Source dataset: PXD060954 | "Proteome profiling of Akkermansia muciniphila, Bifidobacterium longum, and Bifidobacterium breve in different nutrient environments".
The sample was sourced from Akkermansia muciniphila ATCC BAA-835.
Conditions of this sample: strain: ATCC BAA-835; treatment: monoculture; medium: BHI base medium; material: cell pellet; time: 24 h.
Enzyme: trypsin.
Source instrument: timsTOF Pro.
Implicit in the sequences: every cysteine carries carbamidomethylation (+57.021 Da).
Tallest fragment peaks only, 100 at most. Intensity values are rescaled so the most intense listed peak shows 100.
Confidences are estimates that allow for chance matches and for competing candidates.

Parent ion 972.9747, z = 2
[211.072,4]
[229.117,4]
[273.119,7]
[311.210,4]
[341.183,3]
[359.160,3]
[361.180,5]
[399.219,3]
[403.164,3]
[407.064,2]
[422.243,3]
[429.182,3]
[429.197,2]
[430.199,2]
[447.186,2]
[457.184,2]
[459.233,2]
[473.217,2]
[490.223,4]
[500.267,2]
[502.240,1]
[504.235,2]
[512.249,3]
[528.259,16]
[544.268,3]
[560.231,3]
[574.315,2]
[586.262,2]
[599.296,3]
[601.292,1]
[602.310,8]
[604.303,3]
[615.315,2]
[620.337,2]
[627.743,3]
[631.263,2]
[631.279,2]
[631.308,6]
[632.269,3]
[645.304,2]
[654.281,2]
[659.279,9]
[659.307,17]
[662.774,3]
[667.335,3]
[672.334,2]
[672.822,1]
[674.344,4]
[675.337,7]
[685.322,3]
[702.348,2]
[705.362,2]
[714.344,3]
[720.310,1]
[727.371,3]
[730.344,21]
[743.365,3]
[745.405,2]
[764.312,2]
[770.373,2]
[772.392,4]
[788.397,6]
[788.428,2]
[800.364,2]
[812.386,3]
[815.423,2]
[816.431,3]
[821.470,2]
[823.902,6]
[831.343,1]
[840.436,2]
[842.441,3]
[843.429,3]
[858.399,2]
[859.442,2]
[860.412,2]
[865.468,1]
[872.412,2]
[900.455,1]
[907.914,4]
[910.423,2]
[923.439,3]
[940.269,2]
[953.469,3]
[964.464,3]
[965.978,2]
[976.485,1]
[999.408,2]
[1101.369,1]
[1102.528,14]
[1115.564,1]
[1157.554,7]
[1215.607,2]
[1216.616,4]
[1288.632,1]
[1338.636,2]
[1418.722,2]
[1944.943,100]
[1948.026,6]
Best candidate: VEAEVMALQWNALEADR
Confidence in the match: 99%
PTMs: none; Formula: C84H133N23O28S; Calculated mass: 1943.9411 Da; Matched intensity: 54%; Backbone bonds with an ion: 11 of 16; Protein match: Uncharacterized protein (Amuc_1426, B2UKX5); Protein positions: 138-154; Observed mass: 1943.935 Da; Order taken from the database: A3-E4, Q9-W10, A12-L13, A15-R17
What each peak is: 229.117 = b2 | 273.119 = y2-NH3 | 361.180 = y3 | 429.197 = b4 | 490.223 = y4 | 500.267 = a5 | 528.259 = b5 | 599.296 = y10-H2O++ | 631.308 = a6 | 659.307 = b6 | 674.344 = y6 | 702.348 = a7 | 730.344 = b7 | 770.373 = y7-H2O | 788.397 = y7 | 843.429 = b8 | 923.439 = y16++ | 953.469 = b9-H2O | 964.464 = p-NH3++ | 1102.528 = y9 | 1157.554 = b10 | 1215.607 = y10 | 1944.943 = p